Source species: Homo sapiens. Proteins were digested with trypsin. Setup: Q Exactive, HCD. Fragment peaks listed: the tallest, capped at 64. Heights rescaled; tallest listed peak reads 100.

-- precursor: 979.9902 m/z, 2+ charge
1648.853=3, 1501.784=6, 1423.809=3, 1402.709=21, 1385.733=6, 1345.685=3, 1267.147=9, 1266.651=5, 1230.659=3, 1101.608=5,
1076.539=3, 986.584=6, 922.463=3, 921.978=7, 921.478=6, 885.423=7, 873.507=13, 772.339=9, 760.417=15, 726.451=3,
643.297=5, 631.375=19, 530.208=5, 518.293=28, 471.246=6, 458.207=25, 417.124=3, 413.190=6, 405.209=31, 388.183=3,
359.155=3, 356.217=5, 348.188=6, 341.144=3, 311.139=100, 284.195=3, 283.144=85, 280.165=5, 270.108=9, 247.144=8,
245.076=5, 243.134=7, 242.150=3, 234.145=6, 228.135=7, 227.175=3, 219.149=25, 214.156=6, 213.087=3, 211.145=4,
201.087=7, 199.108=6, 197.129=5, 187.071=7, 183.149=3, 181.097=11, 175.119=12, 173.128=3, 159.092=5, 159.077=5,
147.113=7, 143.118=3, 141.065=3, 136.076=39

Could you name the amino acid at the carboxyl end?
Residue: lysine (K).

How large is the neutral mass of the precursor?
The neutral mass is 1957.966 Da, from (m/z − 1.00728) × 2.

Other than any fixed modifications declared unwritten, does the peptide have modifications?
No modifications to list.

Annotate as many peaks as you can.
[(136.08, "imm(Y)"), (147.11, "y1+"), (219.15, "int FV-CO"), (227.18, "int LL"), (234.15, "y2+"), (243.13, "int LE"), (245.08, "int DE"), (247.14, "int FV"), (283.14, "a2+"), (284.20, "int IIG"), (311.14, "b2+"), (348.19, "y3+"), (356.22, "int LLE"), (388.18, "y4-NH3+"), (405.21, "y4+"), (417.12, "int GDED"), (458.21, "b3+"), (471.25, "int EDLL"), (518.29, "y5+"), (631.38, "y6+"), (760.42, "y7+"), (873.51, "y8+"), (986.58, "y9+"), (1101.61, "y10+"), (1230.66, "y11+"), (1345.69, "y12+"), (1402.71, "y13+"), (1501.78, "y14+"), (1648.85, "y15+")]

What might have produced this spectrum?
1. FYFVGDEDLLEIIGNSK, probability 0.99

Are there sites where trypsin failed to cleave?
Zero.